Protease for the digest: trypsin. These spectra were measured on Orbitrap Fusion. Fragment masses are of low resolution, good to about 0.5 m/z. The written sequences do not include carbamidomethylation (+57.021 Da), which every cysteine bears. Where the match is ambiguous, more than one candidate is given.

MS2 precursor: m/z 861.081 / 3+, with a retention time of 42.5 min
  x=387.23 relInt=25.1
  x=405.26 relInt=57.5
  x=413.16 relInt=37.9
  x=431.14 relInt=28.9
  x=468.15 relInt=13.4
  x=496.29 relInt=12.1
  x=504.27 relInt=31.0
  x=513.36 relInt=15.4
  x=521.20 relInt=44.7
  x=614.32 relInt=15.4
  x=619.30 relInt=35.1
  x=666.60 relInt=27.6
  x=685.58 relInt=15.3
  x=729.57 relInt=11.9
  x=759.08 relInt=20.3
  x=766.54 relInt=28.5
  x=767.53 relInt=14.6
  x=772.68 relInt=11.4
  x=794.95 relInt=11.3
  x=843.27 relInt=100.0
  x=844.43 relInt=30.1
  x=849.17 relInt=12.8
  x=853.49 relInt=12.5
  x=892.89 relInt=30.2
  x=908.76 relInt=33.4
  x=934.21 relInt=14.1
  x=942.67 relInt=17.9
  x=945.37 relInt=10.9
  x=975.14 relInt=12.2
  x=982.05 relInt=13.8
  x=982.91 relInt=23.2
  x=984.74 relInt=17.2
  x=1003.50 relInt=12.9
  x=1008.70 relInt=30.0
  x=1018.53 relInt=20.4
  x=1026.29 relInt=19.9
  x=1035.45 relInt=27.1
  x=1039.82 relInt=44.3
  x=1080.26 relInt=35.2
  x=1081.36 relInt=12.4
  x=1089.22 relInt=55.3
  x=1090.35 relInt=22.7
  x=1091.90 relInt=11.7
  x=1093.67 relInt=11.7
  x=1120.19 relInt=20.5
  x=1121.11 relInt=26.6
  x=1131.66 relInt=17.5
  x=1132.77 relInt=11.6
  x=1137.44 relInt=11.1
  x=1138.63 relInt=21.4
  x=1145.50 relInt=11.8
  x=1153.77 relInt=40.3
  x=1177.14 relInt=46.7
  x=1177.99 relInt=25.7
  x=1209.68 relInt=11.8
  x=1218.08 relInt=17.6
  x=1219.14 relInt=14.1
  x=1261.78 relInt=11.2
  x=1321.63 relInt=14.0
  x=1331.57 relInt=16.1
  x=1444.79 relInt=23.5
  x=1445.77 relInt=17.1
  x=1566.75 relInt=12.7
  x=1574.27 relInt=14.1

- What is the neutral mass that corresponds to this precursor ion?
  Applying (m/z − 1.00728) × 3 yields 2580.221 Da.

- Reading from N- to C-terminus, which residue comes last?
  K, lysine.

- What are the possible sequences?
    DLNGLTADAFIEALENQFDVEEK, 0.99

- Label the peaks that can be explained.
  y3-H2O = 387.23; y3 = 405.26; b5-NH3 = 496.29; y4 = 504.27; b5 = 513.36; b6 = 614.32; y5 = 619.30; b13^2 = 666.60; y6 = 766.54; y6 iso1 = 767.53; b9-H2O = 853.49; b17^2 = 908.76; b18^2 = 982.05; y17^2 = 984.74; b10 = 1018.53; y18^2 = 1035.45; b19^2 = 1039.82; b20-H2O^2 = 1080.26; b20^2 = 1089.22; y19^2 = 1091.90; y20^2 = 1120.19; b11 = 1131.66; b11 iso1 = 1132.77; y9 = 1137.44; b21^2 = 1153.77; y21^2 = 1177.14; b22^2 = 1218.08; y11 = 1321.63; b13 = 1331.57; b14 = 1444.79; b14 iso1 = 1445.77

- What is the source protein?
  DUF1015 domain-containing protein (B2M23_00265, A0AAC9W1J9), residues 261 to 283 (not unique: other genes encoding it, 1).

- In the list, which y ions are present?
  y3, y4, y5, y6, y9, y11, y17, y18, y19, y20 and y21.